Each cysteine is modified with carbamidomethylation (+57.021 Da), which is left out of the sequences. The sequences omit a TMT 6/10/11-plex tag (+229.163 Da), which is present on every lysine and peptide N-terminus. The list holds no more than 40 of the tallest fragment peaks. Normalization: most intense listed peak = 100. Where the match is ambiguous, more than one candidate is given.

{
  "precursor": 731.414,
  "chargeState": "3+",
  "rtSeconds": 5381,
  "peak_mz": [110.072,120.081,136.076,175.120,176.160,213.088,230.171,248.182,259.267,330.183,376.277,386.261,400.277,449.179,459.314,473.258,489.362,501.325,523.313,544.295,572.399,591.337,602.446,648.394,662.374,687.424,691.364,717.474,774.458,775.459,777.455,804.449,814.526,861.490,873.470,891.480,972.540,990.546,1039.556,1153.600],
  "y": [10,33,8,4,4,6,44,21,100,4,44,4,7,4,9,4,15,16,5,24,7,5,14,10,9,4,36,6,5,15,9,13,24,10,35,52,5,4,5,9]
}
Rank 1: N(deam)GAAFISVVSSNPDLLK isolated at M+1
Chance of being right: 0.45
Alternatives: N(deam)GAAFISVVSSN(deam)PDLLK, 0.40
The extra dalton could be deamidation or an isotope peak.
Protein: Aminopeptidase AmpS (ampS, P39762)
Location: 94-110
Taxon: Bacillus subtilis
Neutral mass: 2191.220 Da (M+1 peak)
Assigned peaks (best match): 120.081 is imm. F, 213.088 is PD internal, 230.171 is whole tag, 376.277 is y1, 473.258 is b3, 489.362 is y2, 544.295 is b4, 602.446 is y3, 691.364 is b5, 717.474 is y4, 804.449 is b6, 814.526 is y5, 873.470 is b7-H2O, 891.480 is b7, 972.540 is b8-H2O, 990.546 is b8

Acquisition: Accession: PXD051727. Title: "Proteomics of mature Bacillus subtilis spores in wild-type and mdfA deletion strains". Sample from Bacillus subtilis PY79. Sample details: strain: PY79; material: mature spores; extract: high pH reversed-phase peptide fraction; fraction: 6. Digest: trypsin. Analysis was carried out on Orbitrap Fusion.